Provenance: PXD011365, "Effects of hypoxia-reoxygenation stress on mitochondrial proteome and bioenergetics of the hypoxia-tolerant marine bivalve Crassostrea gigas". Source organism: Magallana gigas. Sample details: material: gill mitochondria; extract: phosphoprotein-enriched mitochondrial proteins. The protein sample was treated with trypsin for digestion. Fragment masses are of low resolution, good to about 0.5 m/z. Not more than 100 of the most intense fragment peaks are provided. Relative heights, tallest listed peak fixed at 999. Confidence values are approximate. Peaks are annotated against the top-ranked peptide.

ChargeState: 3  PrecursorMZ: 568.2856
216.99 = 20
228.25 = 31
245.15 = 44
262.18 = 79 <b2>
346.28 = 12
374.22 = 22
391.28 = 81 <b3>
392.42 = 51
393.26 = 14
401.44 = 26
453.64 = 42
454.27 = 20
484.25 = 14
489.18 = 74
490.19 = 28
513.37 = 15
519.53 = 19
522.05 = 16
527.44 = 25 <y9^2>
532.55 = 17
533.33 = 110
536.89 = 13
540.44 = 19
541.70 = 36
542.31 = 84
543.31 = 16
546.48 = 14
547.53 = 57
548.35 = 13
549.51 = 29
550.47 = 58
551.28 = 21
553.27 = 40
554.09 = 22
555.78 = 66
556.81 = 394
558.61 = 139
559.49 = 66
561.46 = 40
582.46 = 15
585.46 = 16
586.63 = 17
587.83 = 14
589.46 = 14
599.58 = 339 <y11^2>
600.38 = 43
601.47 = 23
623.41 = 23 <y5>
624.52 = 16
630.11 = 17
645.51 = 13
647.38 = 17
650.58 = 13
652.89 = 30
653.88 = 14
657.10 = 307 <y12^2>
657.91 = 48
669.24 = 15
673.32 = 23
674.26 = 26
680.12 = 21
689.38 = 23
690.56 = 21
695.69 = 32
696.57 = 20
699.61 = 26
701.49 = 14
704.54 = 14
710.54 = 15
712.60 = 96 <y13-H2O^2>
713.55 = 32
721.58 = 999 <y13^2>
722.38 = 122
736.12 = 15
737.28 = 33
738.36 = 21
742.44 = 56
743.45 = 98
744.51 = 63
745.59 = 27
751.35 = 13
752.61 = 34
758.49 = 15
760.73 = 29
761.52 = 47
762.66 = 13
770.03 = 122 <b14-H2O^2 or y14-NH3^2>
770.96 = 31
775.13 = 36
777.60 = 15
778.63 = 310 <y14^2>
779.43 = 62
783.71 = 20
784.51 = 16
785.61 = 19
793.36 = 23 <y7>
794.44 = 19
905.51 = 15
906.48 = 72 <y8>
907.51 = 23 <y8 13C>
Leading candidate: FNEDGSFIGLYANKK
Reliability: near certain, 99%
Modifications: none
Calculated mass: 1701.8362 Da
Mass error: -0.7 ppm
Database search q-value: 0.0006
Precursor neutral mass: 1701.835 Da
Order not fixed by the main ion series: G5-S6, G9-L10, Y11-K15